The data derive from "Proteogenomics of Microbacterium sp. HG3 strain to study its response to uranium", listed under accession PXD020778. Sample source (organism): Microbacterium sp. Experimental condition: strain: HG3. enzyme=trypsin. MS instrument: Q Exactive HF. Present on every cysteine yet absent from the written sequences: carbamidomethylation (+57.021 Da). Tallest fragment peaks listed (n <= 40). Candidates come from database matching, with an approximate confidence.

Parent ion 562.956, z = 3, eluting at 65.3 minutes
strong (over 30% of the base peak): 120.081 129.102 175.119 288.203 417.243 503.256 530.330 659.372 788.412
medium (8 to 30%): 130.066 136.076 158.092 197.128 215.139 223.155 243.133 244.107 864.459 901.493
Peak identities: y1 175.119, y2 288.203, y3 417.243, y4 530.330, y5 659.372, y6 788.412, y7 901.493, y1-NH3 158.092, internal EI-CO 215.139, internal EI 243.133
Putative peptide: ISEQQAEIEELELR
Chance of being right: 0.99
Competing matches: none
Mods: none
Formula: C71H119N19O28
Calculated monoisotopic mass: 1685.8472 Da
Bond coverage: 7 of 13
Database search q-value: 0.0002
Neutral mass: 1685.846 Da
Residues whose order the peaks leave open: I1-E7